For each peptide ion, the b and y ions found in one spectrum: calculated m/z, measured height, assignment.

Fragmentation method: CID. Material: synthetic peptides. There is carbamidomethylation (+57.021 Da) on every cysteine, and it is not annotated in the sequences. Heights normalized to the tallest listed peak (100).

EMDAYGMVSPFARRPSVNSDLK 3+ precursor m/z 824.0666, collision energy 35
260.197 6 y2
743.910 1 y13²⁺
762.399 2 y7
787.426 5 y14²⁺
798.280 1 b7
806.374 11 b14²⁺
836.960 4 y15²⁺
859.452 1 y8
902.480 3 y16²⁺
930.991 22 y17²⁺
1004.972 2 b18²⁺
1012.523 13 y18²⁺
1048.488 7 b19²⁺
1106.001 100 b20²⁺
1162.544 11 b21²⁺
1171.654 3 y10

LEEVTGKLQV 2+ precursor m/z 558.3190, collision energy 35
243.134 39 b2
246.145 9 y2
323.200 2 y6²⁺
359.229 7 y3
372.177 33 b3
372.734 7 y7²⁺
379.208 2 b7²⁺
435.750 2 b8²⁺
437.256 5 y8²⁺
471.245 38 b4
487.324 19 y4
499.779 100 b9²⁺
501.777 6 y9²⁺
544.345 52 y5
572.293 23 b5
629.314 5 b6
645.393 63 y6
744.461 24 y7
757.409 11 b7
870.493 25 b8
873.504 48 y8
998.552 10 b9
1002.547 2 y9

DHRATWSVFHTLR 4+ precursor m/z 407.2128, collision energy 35
205.101 7 b3²⁺
253.093 21 b2
263.658 29 y4²⁺
288.203 14 y2
291.143 29 b5²⁺
337.193 21 y5²⁺
382.873 7 y9³⁺
384.183 14 b6²⁺
389.251 100 y3
427.699 29 b7²⁺
430.243 36 y7²⁺
446.883 14 b11³⁺
458.586 50 y11³⁺
477.233 57 b8²⁺
504.272 7 y12³⁺
523.283 36 y8²⁺
526.310 36 y4
550.767 21 b9²⁺
573.806 7 y9²⁺
581.279 14 b5
673.378 7 y5
953.459 7 b8

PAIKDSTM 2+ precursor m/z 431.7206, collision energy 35
150.058 29 y1
169.097 46 b2
251.106 12 y2
263.155 5 b5²⁺
282.181 12 b3
338.138 46 y3
347.676 20 y6²⁺
357.195 22 b7²⁺
383.194 5 y7²⁺
410.276 49 b4
525.303 10 b5
581.260 27 y5
612.335 7 b6
694.344 100 y6
713.383 51 b7
765.381 37 y7

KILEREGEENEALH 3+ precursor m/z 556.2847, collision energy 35
156.077 2 y1
242.186 1 b2
269.161 4 y2
340.198 2 y3
355.270 1 b3
356.667 1 y6²⁺
469.241 2 y4
478.264 3 b8²⁺
484.313 1 b4
514.220 1 y9²⁺
542.785 3 b9²⁺
583.283 3 y5
592.271 5 y10²⁺
599.807 1 b10²⁺
640.414 2 b5
656.792 8 y11²⁺
664.328 3 b11²⁺
699.847 21 b12²⁺
712.326 3 y6
713.334 47 y12²⁺
756.389 47 b13²⁺
769.876 100 y13²⁺
898.390 1 y8

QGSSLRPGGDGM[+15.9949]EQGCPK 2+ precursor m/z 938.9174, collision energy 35
461.218 8 y4
589.276 17 y5
629.337 12 b6
817.338 4 b16²⁺
840.432 4 b9
846.377 12 y16²⁺
865.354 8 y7
874.888 38 y17²⁺
922.376 100 y8
955.459 75 b10
1248.498 21 y12
1288.559 8 b13
1633.669 12 b16

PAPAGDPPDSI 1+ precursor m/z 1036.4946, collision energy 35
431.214 3 y4
509.235 7 b6
528.266 100 y5
700.315 2 y7
818.368 8 b9
868.405 25 y9
905.400 4 b10

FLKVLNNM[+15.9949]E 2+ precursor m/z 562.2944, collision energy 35
261.160 14 b2
295.096 12 y2
358.229 5 b6²⁺
389.255 17 b3
409.139 24 y3
415.250 5 b7²⁺
432.218 2 y7²⁺
488.323 100 b4
523.182 83 y4
601.407 88 b5
636.266 17 y5
715.450 24 b6
735.334 60 y6
829.493 10 b7
863.429 57 y7
976.513 45 y8